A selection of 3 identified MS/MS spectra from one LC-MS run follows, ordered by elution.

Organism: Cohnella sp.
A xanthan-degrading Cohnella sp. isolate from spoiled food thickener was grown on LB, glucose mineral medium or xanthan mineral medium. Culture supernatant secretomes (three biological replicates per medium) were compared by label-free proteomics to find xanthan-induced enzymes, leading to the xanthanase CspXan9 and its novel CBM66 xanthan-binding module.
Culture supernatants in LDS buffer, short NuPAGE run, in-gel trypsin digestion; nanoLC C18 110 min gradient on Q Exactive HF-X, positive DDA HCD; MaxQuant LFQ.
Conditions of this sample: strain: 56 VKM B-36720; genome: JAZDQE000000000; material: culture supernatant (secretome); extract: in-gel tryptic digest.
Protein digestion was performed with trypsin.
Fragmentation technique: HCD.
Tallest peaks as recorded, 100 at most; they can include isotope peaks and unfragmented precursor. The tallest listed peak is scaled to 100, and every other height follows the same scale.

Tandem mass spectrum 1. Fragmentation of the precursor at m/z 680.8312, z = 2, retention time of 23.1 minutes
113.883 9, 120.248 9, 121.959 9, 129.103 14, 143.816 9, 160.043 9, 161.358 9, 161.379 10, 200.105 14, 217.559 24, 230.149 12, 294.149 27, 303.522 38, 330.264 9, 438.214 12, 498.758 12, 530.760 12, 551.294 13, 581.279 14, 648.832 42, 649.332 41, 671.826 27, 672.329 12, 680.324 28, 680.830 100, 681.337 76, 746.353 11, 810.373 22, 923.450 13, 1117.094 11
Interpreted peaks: 294.149 is y2+, 810.373 is y8+, 923.450 is y9+, 530.760 is y10++, 581.279 is y11++, 200.105 is b2+, 438.214 is b4+, 551.294 is b5+, 129.103 is y1-H2O+, 230.149 is y2-CH4SO+, 498.758 is y10-CH4SO++, 648.832 is parent-CH4SO++, 671.826 is parent-H2O++, 680.830 is parent++, 649.332 is parent-CH4SO++ iso1, 672.329 is parent-H2O++ iso1, 681.337 is parent++ iso1
Matches:
#1 AQTHLTSAAADM(+15.99)K 90%

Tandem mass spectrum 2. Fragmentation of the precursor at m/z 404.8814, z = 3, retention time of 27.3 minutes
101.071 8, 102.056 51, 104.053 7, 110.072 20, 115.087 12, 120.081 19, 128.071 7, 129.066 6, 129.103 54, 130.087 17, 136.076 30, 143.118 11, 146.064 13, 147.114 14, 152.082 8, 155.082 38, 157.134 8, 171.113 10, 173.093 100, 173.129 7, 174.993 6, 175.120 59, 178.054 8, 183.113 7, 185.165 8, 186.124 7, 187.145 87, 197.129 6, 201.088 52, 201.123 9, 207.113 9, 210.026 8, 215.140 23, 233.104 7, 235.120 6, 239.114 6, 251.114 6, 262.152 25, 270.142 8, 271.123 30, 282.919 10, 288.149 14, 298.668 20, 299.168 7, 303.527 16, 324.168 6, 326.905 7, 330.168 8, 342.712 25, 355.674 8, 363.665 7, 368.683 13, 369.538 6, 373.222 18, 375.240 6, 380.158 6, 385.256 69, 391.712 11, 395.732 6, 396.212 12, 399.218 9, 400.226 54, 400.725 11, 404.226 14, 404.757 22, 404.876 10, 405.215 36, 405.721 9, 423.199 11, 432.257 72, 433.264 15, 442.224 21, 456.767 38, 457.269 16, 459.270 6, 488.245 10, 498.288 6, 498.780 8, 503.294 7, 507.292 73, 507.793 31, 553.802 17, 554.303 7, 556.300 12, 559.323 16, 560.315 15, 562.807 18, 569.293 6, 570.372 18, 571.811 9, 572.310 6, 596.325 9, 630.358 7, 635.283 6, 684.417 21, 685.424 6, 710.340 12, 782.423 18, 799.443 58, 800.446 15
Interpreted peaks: 175.120 is y1+, 262.152 is y2+, 432.257 is y4+, 503.294 is y5+, 560.315 is y6+, 288.149 is b2+, 442.224 is b4+, 270.142 is b5++, 710.340 is b7+, 355.674 is b7++, 271.123 is b2-NH3+, 104.053 is immonium M, 433.264 is y4+ iso1
Matches:
#1 MRPGPNGAGLSR 99%

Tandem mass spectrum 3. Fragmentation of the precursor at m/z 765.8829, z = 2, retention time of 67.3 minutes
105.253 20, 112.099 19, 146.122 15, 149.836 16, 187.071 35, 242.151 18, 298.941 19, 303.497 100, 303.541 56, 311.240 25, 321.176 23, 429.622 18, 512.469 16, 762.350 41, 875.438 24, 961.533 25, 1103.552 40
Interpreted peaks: 321.176 is y3+, 762.350 is y6+, 875.438 is y7+, 1103.552 is y9+, 187.071 is b2+
Matches:
#1 DALQDLLMFYSSK 90%